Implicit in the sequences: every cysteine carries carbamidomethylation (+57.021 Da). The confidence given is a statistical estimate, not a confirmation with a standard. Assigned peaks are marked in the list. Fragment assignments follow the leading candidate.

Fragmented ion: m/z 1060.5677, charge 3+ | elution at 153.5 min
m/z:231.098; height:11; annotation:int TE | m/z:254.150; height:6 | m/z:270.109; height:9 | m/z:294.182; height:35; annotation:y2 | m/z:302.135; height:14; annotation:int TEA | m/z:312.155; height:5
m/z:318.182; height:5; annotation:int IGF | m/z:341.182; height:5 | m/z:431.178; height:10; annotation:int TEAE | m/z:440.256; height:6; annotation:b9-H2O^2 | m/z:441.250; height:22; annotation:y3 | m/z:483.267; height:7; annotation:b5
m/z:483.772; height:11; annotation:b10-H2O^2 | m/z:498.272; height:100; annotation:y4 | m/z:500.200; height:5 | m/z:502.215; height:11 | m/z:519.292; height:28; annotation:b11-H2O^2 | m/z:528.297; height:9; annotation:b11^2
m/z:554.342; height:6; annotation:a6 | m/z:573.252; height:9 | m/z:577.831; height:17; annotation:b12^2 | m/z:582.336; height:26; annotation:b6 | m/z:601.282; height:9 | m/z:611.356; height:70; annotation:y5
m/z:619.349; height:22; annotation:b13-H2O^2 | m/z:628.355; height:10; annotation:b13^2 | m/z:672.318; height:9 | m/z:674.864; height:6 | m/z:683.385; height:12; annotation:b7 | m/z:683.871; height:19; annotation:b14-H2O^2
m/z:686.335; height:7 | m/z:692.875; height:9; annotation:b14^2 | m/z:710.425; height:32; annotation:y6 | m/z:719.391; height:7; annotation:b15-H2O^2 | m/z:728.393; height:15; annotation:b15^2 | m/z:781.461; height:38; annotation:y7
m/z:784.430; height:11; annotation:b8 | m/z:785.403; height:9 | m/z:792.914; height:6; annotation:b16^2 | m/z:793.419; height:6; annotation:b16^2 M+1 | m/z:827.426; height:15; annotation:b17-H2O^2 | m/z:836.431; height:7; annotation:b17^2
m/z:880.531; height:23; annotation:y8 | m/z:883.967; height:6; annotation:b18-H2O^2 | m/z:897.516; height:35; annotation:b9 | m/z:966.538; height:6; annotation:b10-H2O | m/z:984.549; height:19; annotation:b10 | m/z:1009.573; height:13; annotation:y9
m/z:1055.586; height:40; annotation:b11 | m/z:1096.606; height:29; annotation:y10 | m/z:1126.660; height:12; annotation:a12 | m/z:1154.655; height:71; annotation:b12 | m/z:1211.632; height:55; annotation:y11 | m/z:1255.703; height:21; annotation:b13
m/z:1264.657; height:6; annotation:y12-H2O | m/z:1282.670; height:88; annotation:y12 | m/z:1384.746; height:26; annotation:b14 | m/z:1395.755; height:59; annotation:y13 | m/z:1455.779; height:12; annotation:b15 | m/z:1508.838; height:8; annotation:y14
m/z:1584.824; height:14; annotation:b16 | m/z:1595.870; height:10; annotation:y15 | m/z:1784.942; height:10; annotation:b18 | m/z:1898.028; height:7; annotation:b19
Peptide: RTGPAVTTLSAVTEAESLIADSEVAVIGFFK, confident
Elemental formula: C142H231N35O47
Theoretical neutral mass: 3178.6762 Da
Precursor mass error: +1.6 ppm
Observed mass: 3178.681 Da

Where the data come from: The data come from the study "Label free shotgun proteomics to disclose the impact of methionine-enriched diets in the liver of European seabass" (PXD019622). The sample was obtained from Dicentrarchus labrax. The sample: material: liver; time: 85 days of feeding. Protease: trypsin. Data acquired on Q Exactive.